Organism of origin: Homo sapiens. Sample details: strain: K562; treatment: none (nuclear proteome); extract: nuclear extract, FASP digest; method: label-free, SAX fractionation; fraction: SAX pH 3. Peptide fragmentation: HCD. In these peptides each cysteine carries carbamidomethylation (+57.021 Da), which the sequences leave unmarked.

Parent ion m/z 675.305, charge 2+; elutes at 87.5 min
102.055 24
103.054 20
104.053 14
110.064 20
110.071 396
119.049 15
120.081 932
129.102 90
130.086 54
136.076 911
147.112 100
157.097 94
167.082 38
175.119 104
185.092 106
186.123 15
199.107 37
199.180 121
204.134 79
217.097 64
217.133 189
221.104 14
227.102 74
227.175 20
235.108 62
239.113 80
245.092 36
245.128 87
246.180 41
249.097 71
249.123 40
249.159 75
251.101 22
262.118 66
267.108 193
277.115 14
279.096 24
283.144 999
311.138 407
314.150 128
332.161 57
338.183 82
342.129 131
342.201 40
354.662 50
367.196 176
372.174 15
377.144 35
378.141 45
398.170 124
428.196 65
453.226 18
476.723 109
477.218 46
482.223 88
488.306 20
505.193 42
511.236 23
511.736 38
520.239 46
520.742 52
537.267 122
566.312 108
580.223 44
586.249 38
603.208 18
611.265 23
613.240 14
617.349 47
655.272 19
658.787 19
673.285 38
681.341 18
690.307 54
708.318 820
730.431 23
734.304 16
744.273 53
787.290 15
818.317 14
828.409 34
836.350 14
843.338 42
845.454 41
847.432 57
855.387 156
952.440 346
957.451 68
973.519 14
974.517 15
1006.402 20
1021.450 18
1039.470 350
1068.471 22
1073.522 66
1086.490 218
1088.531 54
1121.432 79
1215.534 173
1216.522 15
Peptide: YFSPFPEDYGK [99%]
Modifications: none | Calculated mass: 1348.5976 Da | Explained intensity: 70% | Bonds covered: 9 of 10 | Source protein: Histone acetyltransferase KAT8 (KAT8, Q9H7Z6) | Residues: 193-203 | Organism: Homo sapiens
Identified fragments: 147.112 y1; 204.134 y2; 367.196 y3; 482.223 y4; 611.265 y5; 708.318 y6; 354.662 y6^2; 855.387 y7; 428.196 y7^2; 952.440 y8; 476.723 y8^2; 1039.470 y9; 520.239 y9^2; 311.138 b2; 398.170 b3; 129.102 y1-H2O; 130.086 y1-NH3; 186.123 y2-H2O; 690.307 y6-H2O; 1021.450 y9-H2O; 511.236 y9-H2O^2; 283.144 a2; 157.097 internal SP-CO; 167.082 internal SP-H2O; 185.092 internal SP; 199.107 internal PE-CO; 217.097 internal FS-H2O; 217.133 internal PF-CO; 227.102 internal PE; 235.108 internal FS; 245.128 internal PF; 251.101 internal DY-CO; 279.096 internal DY; 314.150 internal FSP-H2O; 332.161 internal FSP; 342.129 internal PED; 505.193 internal PEDY; 586.249 internal PFPED; 102.055 Imm-E; 120.081 Imm-F; 136.076 Imm-Y; 520.742 y9^2 isotope
Likely also present: FNDQDIEEIVK, charge 2, m/z 675.33; its peaks: 246.180 y2; 262.118 b2; 377.144 b3; 488.306 y4; 617.349 y5; 730.431 y6; 845.454 y7; 973.519 y8